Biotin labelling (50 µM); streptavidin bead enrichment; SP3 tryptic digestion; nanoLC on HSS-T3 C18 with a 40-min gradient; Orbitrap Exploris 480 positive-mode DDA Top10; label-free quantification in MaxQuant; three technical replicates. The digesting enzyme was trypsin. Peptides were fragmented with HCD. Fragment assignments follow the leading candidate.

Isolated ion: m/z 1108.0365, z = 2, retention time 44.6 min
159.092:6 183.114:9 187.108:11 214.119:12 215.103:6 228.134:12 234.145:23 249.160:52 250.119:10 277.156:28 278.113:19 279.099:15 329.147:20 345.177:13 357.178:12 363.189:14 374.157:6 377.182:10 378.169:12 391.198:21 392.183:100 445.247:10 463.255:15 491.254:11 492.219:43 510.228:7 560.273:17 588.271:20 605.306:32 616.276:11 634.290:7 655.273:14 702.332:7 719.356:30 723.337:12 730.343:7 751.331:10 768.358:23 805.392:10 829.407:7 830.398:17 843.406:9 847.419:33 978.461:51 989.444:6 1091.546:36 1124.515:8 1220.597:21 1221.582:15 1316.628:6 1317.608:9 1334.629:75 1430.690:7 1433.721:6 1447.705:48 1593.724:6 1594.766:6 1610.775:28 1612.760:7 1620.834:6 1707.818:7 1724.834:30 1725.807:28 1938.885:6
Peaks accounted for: y2+ 234.145; y3+ 363.189; y5+ 605.306; y6+ 719.356; y7+ 847.419; y8+ 978.461; y9+ 1091.546; y10+ 1220.597; y11+ 1334.629; y12+ 1447.705; y14+ 1724.834; y16+ 1938.885; b2+ 277.156; b3+ 392.183; b4+ 491.254; b6+ 768.358; b9+ 1124.515; b13+ 1610.775; y3-H2O+ 345.177; y6-NH3+ 702.332; y7-H2O+ 829.407; y7-NH3+ 830.398; y11-H2O+ 1316.628; y11-NH3+ 1317.608; y12-NH3+ 1430.690; y14-NH3+ 1707.818; b5-NH3+ 588.271; b6-NH3+ 751.331; b13-NH3+ 1593.724; a2+ 249.160; a4+ 463.255; internal DV-CO 187.108; internal VN 214.119; internal DV 215.103; internal IN 228.134; internal NY-CO 250.119; internal NY 278.113; internal YD 279.099; internal DVN 329.147; internal INE 357.178; internal VNY 377.182; internal YDV 378.169; internal NYI 391.198
Proposed peptide: IYDVNYINELMQNLEESK
ID confidence: secure, 99%
Also possible: nothing close
Molecular formula: C97H151N23O34S
Precursor neutral mass: 2214.058 Da
Order not shown by the fragments: I1-Y2, N5-Y6, L14-E15, S17-K18